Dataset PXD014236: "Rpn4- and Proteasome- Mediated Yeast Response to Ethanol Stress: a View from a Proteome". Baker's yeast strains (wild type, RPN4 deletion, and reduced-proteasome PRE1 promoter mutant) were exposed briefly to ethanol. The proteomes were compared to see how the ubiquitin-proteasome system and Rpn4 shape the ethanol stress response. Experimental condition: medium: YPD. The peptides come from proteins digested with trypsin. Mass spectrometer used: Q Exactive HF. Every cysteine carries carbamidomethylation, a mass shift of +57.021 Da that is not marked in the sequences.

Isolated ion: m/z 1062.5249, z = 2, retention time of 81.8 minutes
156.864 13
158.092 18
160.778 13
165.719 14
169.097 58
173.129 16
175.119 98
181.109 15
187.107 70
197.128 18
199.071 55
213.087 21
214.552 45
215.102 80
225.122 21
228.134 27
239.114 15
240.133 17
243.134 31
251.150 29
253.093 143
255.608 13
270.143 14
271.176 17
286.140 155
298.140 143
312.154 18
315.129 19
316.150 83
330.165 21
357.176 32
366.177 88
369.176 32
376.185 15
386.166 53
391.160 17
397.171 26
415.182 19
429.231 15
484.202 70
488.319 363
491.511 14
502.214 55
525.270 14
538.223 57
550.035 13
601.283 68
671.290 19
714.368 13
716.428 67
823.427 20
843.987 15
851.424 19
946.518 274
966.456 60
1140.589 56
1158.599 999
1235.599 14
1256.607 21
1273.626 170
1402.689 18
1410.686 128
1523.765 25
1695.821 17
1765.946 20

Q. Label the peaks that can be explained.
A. 158.092 y1-NH3+ | 169.097 b2-H2O+ | 175.119 y1+ | 187.107 b2+ | 213.087 internal DP | 225.122 internal EL-H2O | 243.134 internal EL | 251.150 internal IH | 253.093 internal HD | 271.176 y2-NH3+ | 286.140 internal LGD | 298.140 b3-H2O+ | 312.154 internal SEL-H2O | 316.150 b3+ | 330.165 internal SEL | 366.177 internal DIH | 415.182 internal ELGD | 429.231 b4+ | 488.319 y4+ | 601.283 b6+ | 671.290 internal PDTEID | 714.368 b7+ | 716.428 y6+ | 823.427 a8+ | 851.424 b8+ | 946.518 y8+ | 966.456 b9+ | 1140.589 y10-H2O+ | 1158.599 y10+ | 1256.607 y11-NH3+ | 1273.626 y11+ | 1410.686 y12+ | 1523.765 y13+ | 1695.821 y15+

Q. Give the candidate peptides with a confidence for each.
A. VSELGDIHDPDTEIDSILR
Confidence in the match: 99%
Also possible: none